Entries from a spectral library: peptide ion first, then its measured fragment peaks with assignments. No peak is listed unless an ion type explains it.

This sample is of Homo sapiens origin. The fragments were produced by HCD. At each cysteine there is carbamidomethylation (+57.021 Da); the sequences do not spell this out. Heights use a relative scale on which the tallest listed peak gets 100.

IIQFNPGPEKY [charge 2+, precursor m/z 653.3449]
101.071[13.1] = immonium Q
102.055[1.4] = immonium E
120.080[8.6] = immonium F
136.075[5.0] = immonium Y
182.080[6.7] = y1
199.180[86.0] = a2
214.154[3.7] = IQ-CO internal
227.104[3.6] = PE internal
227.174[25.8] = b2
242.149[10.8] = IQ internal
248.139[4.8] = QF-CO internal
262.119[2.3] = FN internal
276.134[5.5] = QF internal
310.175[11.3] = y2
345.675[5.0] = y6++
355.232[24.0] = b3
381.176[12.0] = PGPE internal
389.218[2.2] = IQF internal
390.176[7.3] = QFN internal
502.300[3.5] = b4
503.260[2.8] = IQFN internal
509.270[20.1] = PGPEK internal
531.253[19.1] = y9-H2O++
536.269[13.9] = y4
540.259[4.9] = y9++
588.291[2.2] = y10-NH3++
593.289[7.9] = y5
616.342[2.3] = b5
644.827[2.3] = precursor-NH3++
672.331[3.5] = y6-H2O
690.343[100.0] = y6
786.367[3.2] = y7-H2O
804.386[23.1] = y7
850.449[3.1] = b8-NH3
951.453[45.8] = y8
1061.503[10.4] = y9-H2O
1062.486[36.4] = y9-NH3
1079.510[78.7] = y9
1192.595[19.1] = y10
Est. probability: 99%

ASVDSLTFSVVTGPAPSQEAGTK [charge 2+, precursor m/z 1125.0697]
120.082[6.6] = immonium F
129.102[25.5] = y1-H2O
141.102[5.8] = PA-CO internal
147.113[13.9] = y1
169.098[4.8] = PA internal
201.124[4.7] = SL internal
302.136[5.4] = SVD internal
305.185[4.9] = y3
313.152[7.2] = PSQ internal
373.171[6.1] = b4
376.221[8.4] = y4
384.191[5.6] = APSQ internal
442.195[7.8] = b5-H2O
505.262[8.3] = y5
555.280[14.7] = b6-H2O
573.284[5.1] = b6
656.329[15.3] = b7-H2O
803.393[14.5] = b8-H2O
817.408[100.0] = y8
888.443[5.2] = y9
890.426[6.2] = b9-H2O
985.497[64.2] = y10
1024.498[5.1] = y11-H2O
1042.516[96.2] = y11
1106.573[14.0] = b11
1143.566[99.7] = y12
1242.636[74.6] = y13
1341.691[33.2] = y14
1428.734[50.5] = y15
1575.807[27.5] = y16
1676.835[19.6] = y17
Est. probability: 99%

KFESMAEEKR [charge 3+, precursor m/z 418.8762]
112.087[3.2] = immonium R-NH3
120.081[58.5] = immonium F
143.597[7.5] = y2-NH3++
152.111[3.3] = y2++
158.092[5.3] = y1-NH3
173.092[5.1] = AE-CO internal
175.119[81.2] = y1
191.085[8.8] = SM-CO internal
199.072[5.5] = ES-H2O internal
201.087[9.3] = AE internal
207.627[29.3] = y3-H2O++
216.632[4.7] = y3++
217.082[4.2] = ES internal
219.080[6.3] = SM internal
237.620[3.9] = b4-H2O++
249.124[52.3] = FE-CO internal
258.161[3.4] = b2-H2O
259.144[11.2] = b2-NH3
272.148[17.3] = y4-H2O++
276.171[7.0] = b2
277.119[28.2] = FE internal
286.187[8.6] = y2-NH3
303.214[94.3] = y2
316.672[15.7] = y5++
330.109[11.5] = ESM-H2O internal
346.140[12.5] = FES-H2O internal
348.121[3.0] = ESM internal
364.150[18.5] = FES internal
382.192[6.1] = y6++
387.203[7.5] = b3-H2O
388.187[7.3] = b3-NH3
405.213[4.3] = b3
413.202[11.9] = precursor-NH3+++
414.247[14.3] = y3-H2O
415.233[5.9] = y3-NH3
425.708[16.9] = y7++
432.257[63.1] = y3
474.235[20.2] = b4-H2O
475.221[20.1] = b4-NH3
481.224[17.9] = y8-H2O++
490.230[7.2] = y8++
492.246[19.3] = b4
543.290[21.8] = y4-H2O
554.757[5.1] = y9-H2O++
561.300[74.0] = y4
563.764[15.9] = y9++
605.276[5.8] = b5-H2O
614.326[7.9] = y5-H2O
623.287[14.0] = b5
632.337[100.0] = y5
677.302[4.9] = b6-NH3
694.325[5.8] = b6
763.377[24.4] = y6
832.402[5.5] = y7-H2O
833.390[5.2] = y7-NH3
850.410[70.6] = y7
961.443[3.7] = y8-H2O
979.451[8.7] = y8
Est. probability: 99%

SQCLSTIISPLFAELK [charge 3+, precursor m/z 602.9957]
101.072[9.0] = immonium Q
120.081[57.3] = immonium F
129.103[10.5] = y1-H2O
130.086[6.4] = y1-NH3
133.044[10.9] = immonium C(cam)
147.112[17.9] = y1
157.098[12.4] = SP-CO internal
173.129[6.6] = LS-CO internal
183.149[19.9] = PL-CO internal
185.092[14.6] = SP internal
197.129[7.0] = TI-H2O internal
201.087[7.5] = AE internal
201.124[26.0] = LS internal
211.145[19.6] = PL internal
215.140[4.5] = TI internal
216.097[25.8] = b2
246.127[7.1] = CL-CO internal
260.196[20.0] = y2
274.123[6.2] = CL internal
298.176[4.7] = ISP internal
330.145[6.2] = FAE-H2O internal
348.156[5.5] = FAE internal
361.156[4.5] = CLS internal
376.130[14.6] = b3
409.245[33.4] = y7++
429.249[7.1] = PLFA internal
452.761[13.2] = y8++
460.278[17.7] = y4
489.211[22.2] = b4
558.292[16.1] = PLFAE internal
607.346[40.4] = y5
659.281[17.8] = b6-H2O
677.291[14.5] = b6
720.437[23.1] = y6
772.356[25.1] = b7-H2O
790.384[8.0] = b7
817.485[100.0] = y7
904.515[78.2] = y8
1017.612[31.0] = y9
Est. probability: 99%